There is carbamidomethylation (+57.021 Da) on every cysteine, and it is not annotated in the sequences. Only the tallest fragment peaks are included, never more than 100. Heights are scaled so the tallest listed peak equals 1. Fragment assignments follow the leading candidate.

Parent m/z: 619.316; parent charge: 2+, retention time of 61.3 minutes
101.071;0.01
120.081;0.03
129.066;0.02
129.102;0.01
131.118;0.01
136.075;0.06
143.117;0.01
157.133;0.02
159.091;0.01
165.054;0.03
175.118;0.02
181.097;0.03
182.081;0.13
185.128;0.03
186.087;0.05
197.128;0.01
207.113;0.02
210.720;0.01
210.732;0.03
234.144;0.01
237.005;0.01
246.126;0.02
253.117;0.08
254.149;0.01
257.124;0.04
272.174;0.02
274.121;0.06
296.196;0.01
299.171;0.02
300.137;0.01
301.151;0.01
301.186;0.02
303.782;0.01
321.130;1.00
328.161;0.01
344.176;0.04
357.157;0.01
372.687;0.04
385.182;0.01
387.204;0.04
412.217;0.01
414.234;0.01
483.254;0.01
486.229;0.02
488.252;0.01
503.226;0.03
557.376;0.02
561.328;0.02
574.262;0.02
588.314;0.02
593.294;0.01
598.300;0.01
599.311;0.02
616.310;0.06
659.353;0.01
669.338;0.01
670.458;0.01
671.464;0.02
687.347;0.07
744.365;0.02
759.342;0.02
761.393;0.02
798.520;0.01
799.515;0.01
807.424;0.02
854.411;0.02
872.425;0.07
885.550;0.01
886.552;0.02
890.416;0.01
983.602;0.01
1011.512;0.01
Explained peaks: y1 182.081; y2 253.117; b2 274.121; b3 387.204; b4 488.252; b6 616.310; b7 687.347; b8 744.365; b9 872.425; b6-H2O 598.300; b7-H2O 669.338; b9-H2O 854.411; a2 246.126; a6 588.314; a7 659.353; internal AGQ 257.124; internal GQI 299.171; internal TGAA 301.151; internal AAGQ 328.161; Q immonium 101.071; Y immonium 136.075
Proposed peptide: ICITGAAGQIAY
Confidence in the match: 99%
Modifications: only the fixed ones
Molecular formula: C54H88N14O17S
Monoisotopic mass: 1236.6173 Da
Bond coverage: 9 of 11
From protein: Malate dehydrogenase (LOC116288374, A0A6P8HEL0)
Protein positions: 7-18
Peptide ends: one end was not made by the enzyme
Residues whose order the peaks leave open: I1-C2, G5-A6

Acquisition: The sample material stems from Actinia fragacea. The sample: material: nematocysts; extract: SDT buffer protein extract, trypsin digest. Peptides were produced with trypsin as the protease. Run on Q Exactive HF.